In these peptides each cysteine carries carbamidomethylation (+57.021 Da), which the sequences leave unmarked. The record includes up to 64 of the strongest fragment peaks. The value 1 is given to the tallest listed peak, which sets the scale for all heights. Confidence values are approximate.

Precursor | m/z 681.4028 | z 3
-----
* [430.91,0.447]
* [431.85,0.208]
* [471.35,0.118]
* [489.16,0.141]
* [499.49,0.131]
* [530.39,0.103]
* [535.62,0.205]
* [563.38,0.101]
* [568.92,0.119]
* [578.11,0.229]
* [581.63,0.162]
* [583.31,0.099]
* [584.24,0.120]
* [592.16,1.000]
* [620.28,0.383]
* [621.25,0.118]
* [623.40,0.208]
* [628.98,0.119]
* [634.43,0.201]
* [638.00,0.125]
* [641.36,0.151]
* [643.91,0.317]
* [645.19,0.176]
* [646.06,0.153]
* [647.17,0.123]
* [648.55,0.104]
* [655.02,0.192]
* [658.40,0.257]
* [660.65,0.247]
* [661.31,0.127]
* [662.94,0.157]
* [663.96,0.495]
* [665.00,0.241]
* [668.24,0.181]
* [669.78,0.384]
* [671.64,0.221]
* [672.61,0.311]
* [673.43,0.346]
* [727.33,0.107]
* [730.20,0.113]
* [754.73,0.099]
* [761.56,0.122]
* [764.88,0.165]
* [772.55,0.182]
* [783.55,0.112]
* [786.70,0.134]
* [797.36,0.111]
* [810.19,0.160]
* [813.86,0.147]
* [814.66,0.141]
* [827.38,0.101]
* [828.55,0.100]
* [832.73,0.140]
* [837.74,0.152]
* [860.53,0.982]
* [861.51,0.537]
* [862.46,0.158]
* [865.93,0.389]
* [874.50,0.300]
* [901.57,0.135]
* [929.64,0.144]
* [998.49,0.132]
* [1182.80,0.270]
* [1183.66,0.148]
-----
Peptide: LAKGETLDKLLPEAFAVAR
Confidence: 50%
Could also be: IAKGETLDKLLPEAFAVAR, 50%
These differ only by I and L, which have the same mass.
Observed mass: 2041.187 Da
Peak assignments, taking the likeliest candidate: [(430.91, "y8^2"), (499.49, "b5"), (563.38, "y5"), (592.16, "b11^2"), (620.28, "y17^3"), (634.43, "y6"), (643.91, "y18^3"), (772.55, "y14^2"), (860.53, "y8"), (861.51, "y8 M+1"), (865.93, "y16^2"), (929.64, "y17^2"), (1182.80, "b11"), (1183.66, "b11 M+1")]

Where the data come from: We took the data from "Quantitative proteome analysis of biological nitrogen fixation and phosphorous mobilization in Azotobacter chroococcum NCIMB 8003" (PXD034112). Conditions of this sample: organism: Azotobacter chroococcum; strain: NCIMB 8003; material: cells. Enzyme: trypsin. The peptide ions were fragmented by CID; the mass spectrometer was Orbitrap Fusion. Fragment masses are of low resolution, good to about 0.5 m/z.